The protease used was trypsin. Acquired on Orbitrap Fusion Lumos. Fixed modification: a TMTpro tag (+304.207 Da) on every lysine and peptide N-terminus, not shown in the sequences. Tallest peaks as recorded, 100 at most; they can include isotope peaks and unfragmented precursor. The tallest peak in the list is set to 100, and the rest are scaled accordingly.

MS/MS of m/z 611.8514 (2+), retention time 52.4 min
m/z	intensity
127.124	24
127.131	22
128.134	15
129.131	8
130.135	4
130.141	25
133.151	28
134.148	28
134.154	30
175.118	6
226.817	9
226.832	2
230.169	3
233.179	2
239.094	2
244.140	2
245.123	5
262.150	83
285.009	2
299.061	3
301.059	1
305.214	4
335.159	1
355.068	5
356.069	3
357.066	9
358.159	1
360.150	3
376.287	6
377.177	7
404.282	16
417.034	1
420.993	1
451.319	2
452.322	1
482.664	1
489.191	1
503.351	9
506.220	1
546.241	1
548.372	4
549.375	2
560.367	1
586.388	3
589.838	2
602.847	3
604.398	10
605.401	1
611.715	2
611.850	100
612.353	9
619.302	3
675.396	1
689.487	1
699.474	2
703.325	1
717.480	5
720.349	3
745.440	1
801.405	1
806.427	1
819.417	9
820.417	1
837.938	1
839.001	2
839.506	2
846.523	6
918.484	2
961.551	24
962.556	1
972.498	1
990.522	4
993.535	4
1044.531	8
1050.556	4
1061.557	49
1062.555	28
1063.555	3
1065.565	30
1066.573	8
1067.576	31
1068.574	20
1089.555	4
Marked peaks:
- 127.124: reporter ion
- 127.131: reporter ion
- 128.134: reporter ion
- 129.131: reporter ion
- 130.135: reporter ion
- 130.141: reporter ion
- 133.151: reporter ion
- 134.148: reporter ion
- 134.154: reporter ion
- 175.118: y1
- 244.140: y2-H2O
- 245.123: y2-NH3
- 262.150: y2
- 305.214: intact tag
- 358.159: internal-LED
- 360.150: y3-NH3
- 376.287: a1
- 377.177: y3
- 404.282: b1
- 489.191: y4-NH3
- 503.351: b2
- 506.220: y4
- 586.388: b3-H2O
- 602.847: prec-H2O^2
- 604.398: b3
- 605.401: b3 isotope
- 611.850: prec^2
- 612.353: prec^2 isotope
- 619.302: y5
- 689.487: a4
- 699.474: b4-H2O
- 703.325: y6-NH3
- 717.480: b4
- 720.349: y6
- 801.405: y7-H2O
- 819.417: y7
- 820.417: y7 isotope
- 846.523: b5
- 961.551: b6
- 962.556: b6 isotope
Ranked matches: {"VVTLEDSR": "99%"}
PTMs: only the fixed ones; Precursor error: -0.6 ppm; Matched intensity: 66%; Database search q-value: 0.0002; Observed mass: 1221.688 Da